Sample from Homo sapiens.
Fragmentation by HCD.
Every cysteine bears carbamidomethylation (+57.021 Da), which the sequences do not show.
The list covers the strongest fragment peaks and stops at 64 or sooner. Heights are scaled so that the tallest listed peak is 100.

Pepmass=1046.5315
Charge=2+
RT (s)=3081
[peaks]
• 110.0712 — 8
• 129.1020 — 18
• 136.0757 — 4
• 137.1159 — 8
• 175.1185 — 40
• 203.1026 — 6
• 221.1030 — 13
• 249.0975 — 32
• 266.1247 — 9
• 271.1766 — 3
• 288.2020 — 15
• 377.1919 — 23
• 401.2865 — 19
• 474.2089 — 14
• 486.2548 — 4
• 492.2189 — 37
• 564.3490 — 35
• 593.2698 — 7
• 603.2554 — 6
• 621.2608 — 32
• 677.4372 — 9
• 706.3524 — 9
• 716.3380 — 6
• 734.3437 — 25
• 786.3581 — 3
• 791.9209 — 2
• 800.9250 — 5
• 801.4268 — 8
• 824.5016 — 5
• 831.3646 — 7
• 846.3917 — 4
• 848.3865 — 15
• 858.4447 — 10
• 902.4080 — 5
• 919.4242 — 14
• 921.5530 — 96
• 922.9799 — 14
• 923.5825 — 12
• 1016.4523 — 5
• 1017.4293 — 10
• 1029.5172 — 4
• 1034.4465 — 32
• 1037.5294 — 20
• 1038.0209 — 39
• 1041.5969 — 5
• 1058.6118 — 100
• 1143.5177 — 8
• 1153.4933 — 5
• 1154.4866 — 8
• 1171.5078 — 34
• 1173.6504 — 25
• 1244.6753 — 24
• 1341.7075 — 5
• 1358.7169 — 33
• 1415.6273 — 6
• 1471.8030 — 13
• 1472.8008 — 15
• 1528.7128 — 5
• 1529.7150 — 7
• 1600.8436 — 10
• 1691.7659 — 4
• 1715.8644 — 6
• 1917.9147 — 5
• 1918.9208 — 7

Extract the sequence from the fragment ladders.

The precursor, m/z 1046.5315 with charge state 2+, has neutral mass 2091.048 Da.

y ladder (C-terminus first), start = water + proton (19.018):
y1 175.1185: +156.1007 = R
y2 288.2020: +113.0835 = L/I
y3 401.2865: +113.0845 = L/I
y4 564.3490: +163.0625 = Y
y5 677.4372: +113.0882 = L/I
y6 824.5016: +147.0644 = F
y7 921.5530: +97.0514 = P
y8 1058.6118: +137.0588 = H
y? 1244.6753: +186.0635 = tentatively W, or A + D, or E + G, order unknown
y? 1358.7169: +114.0416 = N
y? 1471.8030: +113.0861 = L/I
y? 1600.8436: +129.0406 = E
y? 1715.8644: +115.0208 = D
Remaining mass between the last y ion and MH+: 376.19 = residues left unassigned

Stepping through the b ions from the N-terminus, beginning from a proton (1.007):
b2 249.0975: +248.0902 = tentatively M(+15.99) + T, order unknown
b3 377.1919: +128.0944 = K
b4 492.2189: +115.0270 = D
b5 621.2608: +129.0419 = E
b6 734.3437: +113.0829 = L/I
b7 848.3865: +114.0428 = N
b8 919.4242: +71.0377 = A
b9 1034.4465: +115.0223 = D
b10 1171.5078: +137.0613 = H
b12 1415.6273: +244.1195 = tentatively F + P, or L/I + M, order unknown
b13 1528.7128: +113.0855 = L/I
b14 1691.7659: +163.0531 = Y
From the end of the b ladder to the whole peptide (MH+, less water): 382.28 = residues left unassigned

So far the sequence reads [gap 248.0902]KDELNADHPFLYLLR, with masses in place of the unread parts. Mass does not tell L from I, so L stands for either.

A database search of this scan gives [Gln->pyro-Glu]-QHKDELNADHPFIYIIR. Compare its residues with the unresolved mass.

Gap 248.0902 -> [Gln->pyro-Glu]-QH (248.091)
Whole peptide: calculated 2091.054 Da, measured 2091.048.

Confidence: very strong, 99%
Ions assigned: 1058.6118 y8+, 921.5530 y7+, 175.1185 y1+, 1038.0209 parent-NH3++, 492.2189 b4+, 564.3490 y4+, 1171.5078 b10+, 1358.7169 y11+, 1034.4465 b9+, 621.2608 b5+, 249.0975 b2+, 734.3437 b6+, 1244.6753 y10+, 377.1919 b3+, 1037.5294 parent-H2O++, 401.2865 y3+, 288.2020 y2+, 848.3865 b7+, 1472.8008 y12+ iso1, 919.4242 b8+, 474.2089 b4-H2O+, 1471.8030 y12+, 221.1030 a2+, 1017.4293 b9-NH3+, 858.4447 y14++, 1600.8436 y13+, 677.4372 y5+, 706.3524 a6+, 1154.4866 b10-NH3+, 801.4268 y13++ iso1, 110.0712 imm H, 1143.5177 a10+, 593.2698 a5+, 1529.7150 b13+ iso1, 831.3646 b7-NH3+, 1415.6273 b12+, 1715.8644 y14+, 716.3380 b6-H2O+, 603.2554 b5-H2O+, 800.9250 y13++, 824.5016 y6+, 1528.7128 b13+, 1153.4933 b10-H2O+, 1691.7659 b14+, 486.2548 KDEL internal, 136.0757 imm Y, 846.3917 b14++, 271.1766 y2-NH3+, 791.9209 y13-H2O++